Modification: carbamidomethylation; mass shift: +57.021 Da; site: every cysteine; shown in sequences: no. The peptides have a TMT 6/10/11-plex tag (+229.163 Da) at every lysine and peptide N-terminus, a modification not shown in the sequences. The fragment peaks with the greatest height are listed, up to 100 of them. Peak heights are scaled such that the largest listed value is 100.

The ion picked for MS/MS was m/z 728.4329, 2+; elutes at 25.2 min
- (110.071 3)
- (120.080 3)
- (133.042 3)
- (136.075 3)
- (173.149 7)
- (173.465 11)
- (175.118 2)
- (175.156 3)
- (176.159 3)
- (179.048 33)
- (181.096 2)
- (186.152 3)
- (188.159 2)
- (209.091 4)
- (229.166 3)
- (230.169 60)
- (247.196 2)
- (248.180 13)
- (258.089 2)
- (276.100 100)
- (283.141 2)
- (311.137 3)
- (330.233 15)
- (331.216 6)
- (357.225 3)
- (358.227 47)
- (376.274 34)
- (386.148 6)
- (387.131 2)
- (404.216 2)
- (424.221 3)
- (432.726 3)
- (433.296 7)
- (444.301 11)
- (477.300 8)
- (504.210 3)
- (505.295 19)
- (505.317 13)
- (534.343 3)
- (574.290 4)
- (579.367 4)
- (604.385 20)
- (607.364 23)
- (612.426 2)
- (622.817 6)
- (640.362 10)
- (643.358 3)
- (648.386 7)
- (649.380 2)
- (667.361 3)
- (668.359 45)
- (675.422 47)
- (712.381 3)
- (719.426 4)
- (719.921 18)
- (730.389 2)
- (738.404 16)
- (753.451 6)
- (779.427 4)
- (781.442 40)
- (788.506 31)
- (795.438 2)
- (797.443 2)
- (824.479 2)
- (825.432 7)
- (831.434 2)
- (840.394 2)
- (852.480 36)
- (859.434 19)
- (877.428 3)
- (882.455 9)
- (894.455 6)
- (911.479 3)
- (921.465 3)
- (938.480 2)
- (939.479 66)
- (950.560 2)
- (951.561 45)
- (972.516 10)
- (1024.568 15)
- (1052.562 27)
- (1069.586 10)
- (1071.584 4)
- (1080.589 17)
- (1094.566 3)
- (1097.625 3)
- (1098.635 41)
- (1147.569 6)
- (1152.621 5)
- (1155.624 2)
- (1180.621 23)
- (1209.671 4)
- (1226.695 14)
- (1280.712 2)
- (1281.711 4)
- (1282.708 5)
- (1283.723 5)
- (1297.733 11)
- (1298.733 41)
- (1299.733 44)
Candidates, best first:
  QFYIAVEK - 98%
PTMs: only the fixed ones
Precursor error: -1.8 ppm
Intensity explained: 41%
Bond coverage: 7 of 7
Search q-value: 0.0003
Protein match: ATP-dependent RNA helicase eIF4A (CTHT_0067210, G0SGQ7)
Order taken from the database: none
Annotation:
Imm-F 120.080
Imm-Y 136.075
cleaved tag 230.169
a1 330.233
b1 358.227
y1 376.274
internal-FYI 424.221
a2 477.300
b2 505.295
y2 505.317
y3 604.385
a3 640.362
b3 668.359
y4 675.422
p-H2O++ 719.426
p-NH3++ 719.921
a4 753.451
b4 781.442
y5 788.506
b5 852.480
b7 1080.589
y7 1098.635

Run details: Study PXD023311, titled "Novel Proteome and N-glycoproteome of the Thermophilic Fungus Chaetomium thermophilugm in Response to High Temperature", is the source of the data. Organism of origin: Thermochaetoides thermophila. The sample: strain: CGMCC 3.17990; material: mycelium; medium: CCM medium; time: 3 days growth; temperature: 30, 50 and 55 °C mixed in one TMT set; fraction: 13. The digest was prepared with trypsin. Acquired on Q Exactive Plus with HCD.